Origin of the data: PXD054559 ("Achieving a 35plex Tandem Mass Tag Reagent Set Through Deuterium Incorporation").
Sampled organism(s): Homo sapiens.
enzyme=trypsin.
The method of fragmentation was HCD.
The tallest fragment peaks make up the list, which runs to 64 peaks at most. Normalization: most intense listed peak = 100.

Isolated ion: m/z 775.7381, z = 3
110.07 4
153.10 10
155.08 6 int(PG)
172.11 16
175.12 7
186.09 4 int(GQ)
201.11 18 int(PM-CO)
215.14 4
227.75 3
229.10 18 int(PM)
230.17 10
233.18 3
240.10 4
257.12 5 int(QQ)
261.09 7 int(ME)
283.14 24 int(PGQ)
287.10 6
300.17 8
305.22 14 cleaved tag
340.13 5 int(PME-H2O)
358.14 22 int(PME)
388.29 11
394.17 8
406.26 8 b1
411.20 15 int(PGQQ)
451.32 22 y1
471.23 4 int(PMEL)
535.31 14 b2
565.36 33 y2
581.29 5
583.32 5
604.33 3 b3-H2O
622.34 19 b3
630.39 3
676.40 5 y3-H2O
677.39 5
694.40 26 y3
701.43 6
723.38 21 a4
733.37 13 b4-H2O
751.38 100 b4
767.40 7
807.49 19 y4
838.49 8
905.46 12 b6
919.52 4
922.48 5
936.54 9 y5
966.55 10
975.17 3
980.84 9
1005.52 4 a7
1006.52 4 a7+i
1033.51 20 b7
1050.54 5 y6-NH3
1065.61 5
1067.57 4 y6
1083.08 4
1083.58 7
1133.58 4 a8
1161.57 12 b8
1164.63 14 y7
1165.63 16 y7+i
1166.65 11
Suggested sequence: (tmtpro)-TESEPGQQPMELENK(tmtpro) - almost certain, 99%
Modifications: a TMTpro tag on the N-terminus and a TMTpro tag on K15; Formula: C86[13C]14H163N21[15N]4O35S; Calculated mass: 2324.1815 Da; Mass error: +4.7 ppm; Cleavages seen: 13 of 14; Taxon: Homo sapiens; Residues whose order the peaks leave open: P5-G6